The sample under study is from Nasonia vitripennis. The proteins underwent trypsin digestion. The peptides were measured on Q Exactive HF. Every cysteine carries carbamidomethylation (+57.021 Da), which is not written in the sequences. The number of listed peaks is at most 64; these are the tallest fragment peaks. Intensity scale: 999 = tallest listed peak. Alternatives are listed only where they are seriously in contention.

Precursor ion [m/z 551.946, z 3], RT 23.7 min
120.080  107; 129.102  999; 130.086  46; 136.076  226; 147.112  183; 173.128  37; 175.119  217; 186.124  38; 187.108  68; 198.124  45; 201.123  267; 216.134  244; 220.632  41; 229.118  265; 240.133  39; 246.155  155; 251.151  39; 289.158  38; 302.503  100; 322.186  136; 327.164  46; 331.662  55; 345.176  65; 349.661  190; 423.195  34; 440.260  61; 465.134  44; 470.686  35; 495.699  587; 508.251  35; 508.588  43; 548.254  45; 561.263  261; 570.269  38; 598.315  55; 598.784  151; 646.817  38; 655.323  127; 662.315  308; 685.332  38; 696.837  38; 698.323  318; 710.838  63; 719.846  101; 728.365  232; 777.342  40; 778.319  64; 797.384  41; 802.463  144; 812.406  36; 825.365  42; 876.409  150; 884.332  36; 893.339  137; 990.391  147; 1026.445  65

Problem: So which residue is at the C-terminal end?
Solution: Residue: arginine (R).

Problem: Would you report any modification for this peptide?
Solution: The answer is no.

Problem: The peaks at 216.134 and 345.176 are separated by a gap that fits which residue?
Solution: They sit 129.042 apart, and that matches glutamate (E) (residue mass 129.043).

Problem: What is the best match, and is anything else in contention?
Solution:
#1 SKELGLDNVHGEEAR [confident]

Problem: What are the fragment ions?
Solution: y1 at 175.119, b2-H2O at 198.124, b2 at 216.134, b4-H2O^2+ at 220.632, y2 at 246.155, b3-H2O at 327.164, b3 at 345.176, y6^2+ at 349.661, internal VHGE at 423.195, y5 at 561.263, y10^2+ at 570.269, y11^2+ at 598.784, y12-NH3^2+ at 646.817, y12^2+ at 655.323, y6 at 698.323, y13-H2O^2+ at 710.838, y13^2+ at 719.846, y7 at 797.384, y9 at 1026.445

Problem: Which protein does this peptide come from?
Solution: Carboxypeptidase Q (A0A7M7Q179), residues 395 to 409.